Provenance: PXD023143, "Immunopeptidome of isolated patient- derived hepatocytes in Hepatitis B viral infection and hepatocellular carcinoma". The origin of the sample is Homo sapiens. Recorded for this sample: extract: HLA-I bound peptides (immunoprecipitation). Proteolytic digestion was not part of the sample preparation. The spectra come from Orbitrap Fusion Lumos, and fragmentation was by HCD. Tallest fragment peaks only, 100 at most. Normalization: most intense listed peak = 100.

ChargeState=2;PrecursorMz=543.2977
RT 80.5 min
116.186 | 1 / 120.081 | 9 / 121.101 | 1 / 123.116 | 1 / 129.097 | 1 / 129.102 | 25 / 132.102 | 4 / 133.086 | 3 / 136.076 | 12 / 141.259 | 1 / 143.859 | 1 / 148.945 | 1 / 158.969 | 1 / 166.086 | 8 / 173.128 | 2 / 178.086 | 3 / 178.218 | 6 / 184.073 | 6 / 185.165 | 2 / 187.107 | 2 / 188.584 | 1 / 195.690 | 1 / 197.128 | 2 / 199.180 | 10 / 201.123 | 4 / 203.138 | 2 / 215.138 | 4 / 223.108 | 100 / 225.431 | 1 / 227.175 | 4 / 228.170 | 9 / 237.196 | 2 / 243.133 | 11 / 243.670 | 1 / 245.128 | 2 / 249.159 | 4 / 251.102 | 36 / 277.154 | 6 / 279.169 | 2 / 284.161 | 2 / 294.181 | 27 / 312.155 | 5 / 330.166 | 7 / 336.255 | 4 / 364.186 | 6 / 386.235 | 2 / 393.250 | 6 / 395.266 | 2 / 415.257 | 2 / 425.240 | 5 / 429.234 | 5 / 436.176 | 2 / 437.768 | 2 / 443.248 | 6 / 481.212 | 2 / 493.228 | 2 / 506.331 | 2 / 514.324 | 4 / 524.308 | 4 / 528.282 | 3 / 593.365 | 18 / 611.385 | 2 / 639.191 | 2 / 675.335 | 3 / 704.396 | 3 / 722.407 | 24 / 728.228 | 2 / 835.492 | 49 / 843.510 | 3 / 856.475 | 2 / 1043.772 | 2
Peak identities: 120.081 imm. F | 136.076 imm. Y | 166.086 y1 | 173.128 int SL-CO | 201.123 int SL | 215.138 int LE-CO | 223.108 a2 | 228.170 int VK | 243.133 int LE | 251.102 b2 | 277.154 y2-NH3 | 294.181 y2 | 312.155 int LES-H2O | 330.166 int LES | 364.186 b3 | 393.250 y3 | 429.234 int ESLV | 443.248 int LESL | 493.228 b4 | 506.331 y4 | 593.365 y5 | 675.335 b6-H2O | 704.396 y6-H2O | 722.407 y6 | 835.492 y7
ID: SYLESLVKF [99%]
Bonds covered: 7 of 8 | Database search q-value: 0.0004 | Protein's organism: Homo sapiens | Precursor neutral mass: 1084.581 Da | Stretches of unproven order: S1-Y2